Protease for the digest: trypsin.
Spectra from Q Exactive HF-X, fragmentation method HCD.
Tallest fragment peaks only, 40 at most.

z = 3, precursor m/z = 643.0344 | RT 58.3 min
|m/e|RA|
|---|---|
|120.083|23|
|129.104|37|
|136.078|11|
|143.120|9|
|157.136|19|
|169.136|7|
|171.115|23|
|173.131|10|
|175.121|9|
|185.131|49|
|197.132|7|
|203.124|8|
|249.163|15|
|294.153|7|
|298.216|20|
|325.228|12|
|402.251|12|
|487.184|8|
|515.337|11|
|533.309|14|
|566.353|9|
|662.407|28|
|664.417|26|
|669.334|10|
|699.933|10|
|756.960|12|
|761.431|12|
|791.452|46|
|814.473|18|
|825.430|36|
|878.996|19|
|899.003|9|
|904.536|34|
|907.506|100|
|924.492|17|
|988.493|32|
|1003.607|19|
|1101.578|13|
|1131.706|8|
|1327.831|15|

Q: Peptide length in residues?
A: It has 17 residues.

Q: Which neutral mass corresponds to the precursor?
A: In daltons, 1926.081, from (m/z − 1.00728) × 3.

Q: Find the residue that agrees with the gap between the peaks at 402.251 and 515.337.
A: Gap of 113.086 observed, consistent with residue mass 113.084 for leucine or isoleucine (L/I).

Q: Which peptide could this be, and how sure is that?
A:
1. IGEDNAPVKVIEFINLR, secure

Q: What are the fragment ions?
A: {"120.083": "imm(F)", "143.120": "a2", "169.136": "int PV-CO", "171.115": "b2", "175.121": "y1", "197.132": "int PV", "325.228": "int PVK", "402.251": "y3", "515.337": "y4", "566.353": "y9(2+)", "662.407": "y5", "664.417": "y11(2+)", "699.933": "y12(2+)", "756.960": "y13(2+)", "791.452": "y6", "814.473": "y14(2+)", "878.996": "y15(2+)", "904.536": "y7", "907.506": "y16(2+)", "924.492": "b9", "1003.607": "y8", "1131.706": "y9", "1327.831": "y11"}
Looks chimeric with: IALYGVDFLM(ox)K, charge 2, m/z 643.35; its peaks: b2 185.131, y2 294.153, b3 298.216, y5 669.334, y7 825.430, y8 988.493, y9 1101.578